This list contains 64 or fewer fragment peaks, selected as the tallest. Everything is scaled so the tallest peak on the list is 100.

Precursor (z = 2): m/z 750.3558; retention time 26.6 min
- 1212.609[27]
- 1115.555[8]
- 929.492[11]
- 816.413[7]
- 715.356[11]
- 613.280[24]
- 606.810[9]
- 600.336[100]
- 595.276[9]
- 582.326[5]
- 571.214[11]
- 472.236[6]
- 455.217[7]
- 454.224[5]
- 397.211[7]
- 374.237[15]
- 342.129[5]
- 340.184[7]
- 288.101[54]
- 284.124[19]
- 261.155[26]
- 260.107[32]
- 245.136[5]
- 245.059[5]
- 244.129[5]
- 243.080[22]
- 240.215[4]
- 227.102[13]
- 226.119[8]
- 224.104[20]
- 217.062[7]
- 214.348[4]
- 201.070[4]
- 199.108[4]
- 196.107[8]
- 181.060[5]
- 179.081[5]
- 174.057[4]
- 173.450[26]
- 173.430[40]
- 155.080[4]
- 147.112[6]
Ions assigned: 147.112 y1 | 155.080 int(PG) | 174.057 b1 | 199.108 int(PE-CO) | 224.104 b2-CH4SO | 227.102 int(PE) | 244.129 y2-NH3 | 260.107 a2 | 261.155 y2 | 284.124 int(PGE) | 288.101 b2 | 340.184 int(PEI) | 342.129 int(DPE) | 374.237 y3 | 571.214 b5 | 582.326 y5-H2O | 600.336 y5 | 606.810 y11^2 | 613.280 int(PGELTD) | 715.356 y6 | 816.413 y7 | 929.492 y8 | 1115.555 y10 | 1212.609 y11
Possible identities:
* [+26.0157]-M[+15.9949]NPGELTDPEINK, probability 0.90
Modifications: an acetaldehyde adduct on the N-terminus and oxidation on M1
Precursor error: -0.2 ppm
Matched intensity: 70%
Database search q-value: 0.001
Neutral mass: 1498.697 Da

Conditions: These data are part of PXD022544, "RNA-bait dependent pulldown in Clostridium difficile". This sample is of Clostridioides difficile 630 origin. Experimental condition: strain: 630; material: cell lysate; extract: RNA-bait pull-down eluate (streptavidin beads). Protease used: trypsin. Acquisition: HCD on Orbitrap Fusion.